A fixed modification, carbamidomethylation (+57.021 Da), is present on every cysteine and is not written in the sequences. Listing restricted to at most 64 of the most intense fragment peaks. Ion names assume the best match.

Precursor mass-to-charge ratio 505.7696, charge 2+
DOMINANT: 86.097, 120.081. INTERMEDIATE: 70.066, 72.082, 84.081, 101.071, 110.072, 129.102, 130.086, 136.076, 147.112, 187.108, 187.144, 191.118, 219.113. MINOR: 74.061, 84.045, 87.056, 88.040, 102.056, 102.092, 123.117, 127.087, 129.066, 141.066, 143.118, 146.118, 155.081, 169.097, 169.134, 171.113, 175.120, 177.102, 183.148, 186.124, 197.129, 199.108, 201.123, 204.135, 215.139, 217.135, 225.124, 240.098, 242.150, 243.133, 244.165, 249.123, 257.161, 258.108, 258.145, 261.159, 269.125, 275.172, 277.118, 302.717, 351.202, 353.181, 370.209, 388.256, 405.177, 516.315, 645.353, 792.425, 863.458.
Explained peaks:
* 147.112 = y1+ +K
* 275.172 = y2+ +Q
* 388.256 = y3+ +L
* 516.315 = y4+ +Q
* 645.353 = y5+ +E
* 792.425 = y6+ +F
* 863.458 = y7+ +A
* 219.113 = b2+ +FA
* 129.102 = y1-H2O+
* 130.086 = y1-NH3+
* 257.161 = y2-H2O+
* 258.145 = y2-NH3+
* 191.118 = a2+
* 240.098 = int. EQ-H2O
* 242.150 = int. QL
* 249.123 = int. FE-CO
* 258.108 = int. EQ
* 277.118 = int. FE
* 370.209 = int. QLQ
* 405.177 = int. FEQ
* 84.045 = imm(E-H2O)
* 84.081 = imm(K-NH3)
* 86.097 = imm(L/I)
* 101.071 = imm(Q)
* 102.056 = imm(E)
* 120.081 = imm(F)
Sequences that fit:
1) FAFEQLQK (almost certain, 99%)
Mass error: +1.4 ppm
Share of listed intensity explained: 65%
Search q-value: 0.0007
Neutral mass: 1009.525 Da
Stretches of unproven order: none

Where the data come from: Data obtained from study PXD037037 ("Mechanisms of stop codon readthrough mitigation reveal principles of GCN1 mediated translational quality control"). Organisms in this study: Caenorhabditis elegans and Homo sapiens. The digestion used trypsin. Fragmentation: HCD; instrument: Q Exactive HF.